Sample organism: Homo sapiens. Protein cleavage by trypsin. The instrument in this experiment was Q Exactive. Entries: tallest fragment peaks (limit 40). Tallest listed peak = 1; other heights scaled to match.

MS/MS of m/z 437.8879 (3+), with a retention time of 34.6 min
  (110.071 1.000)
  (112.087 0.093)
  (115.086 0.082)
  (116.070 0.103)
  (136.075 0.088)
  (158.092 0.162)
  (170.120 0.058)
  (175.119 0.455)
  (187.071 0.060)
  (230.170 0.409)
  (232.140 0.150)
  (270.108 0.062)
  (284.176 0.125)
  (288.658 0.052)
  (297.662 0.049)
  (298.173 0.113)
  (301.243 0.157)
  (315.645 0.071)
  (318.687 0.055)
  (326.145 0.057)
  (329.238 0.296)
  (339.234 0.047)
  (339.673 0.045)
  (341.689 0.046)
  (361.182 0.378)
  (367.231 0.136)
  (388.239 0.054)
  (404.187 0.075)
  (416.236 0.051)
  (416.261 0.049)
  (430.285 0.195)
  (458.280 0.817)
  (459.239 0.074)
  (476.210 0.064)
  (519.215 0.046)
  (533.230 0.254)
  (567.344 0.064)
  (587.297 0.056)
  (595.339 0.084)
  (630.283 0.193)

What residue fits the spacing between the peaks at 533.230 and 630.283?
Delta = 97.053; match: proline (P) (residue mass 97.053).

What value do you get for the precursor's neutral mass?
In daltons, 1310.642, from (m/z − 1.00728) × 3.

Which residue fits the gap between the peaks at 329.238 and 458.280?
The gap amounts to 129.042; the matching residue is glutamate (E) at residue mass 129.043.

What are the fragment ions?
175.119	y1 +R
361.182	y3 +GE
476.210	y4 +D
533.230	y5 +G
630.283	y6 +P
315.645	y6^2
329.238	b1 +[+229.1629]-V
458.280	b2 +E
595.339	b3 +H
298.173	b3^2
341.689	b4^2 +S
158.092	y1-17
301.243	a1
430.285	a2
567.344	a3
187.071	internal GE
270.108	internal PGD
110.071	immonium H
112.087	immonium R-17
230.170	cleaved tag

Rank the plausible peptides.
[+229.1629]-VEHSPGDGER
Confidence in the match: near certain
Other possibilities: n/a

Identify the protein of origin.
Autophagy-related protein 2 homolog A (ATG2A, Q2TAZ0), residues 178 to 187.

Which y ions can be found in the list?
y1, y3, y4, y5 and y6.

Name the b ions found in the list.
b1, b2, b3 and b4.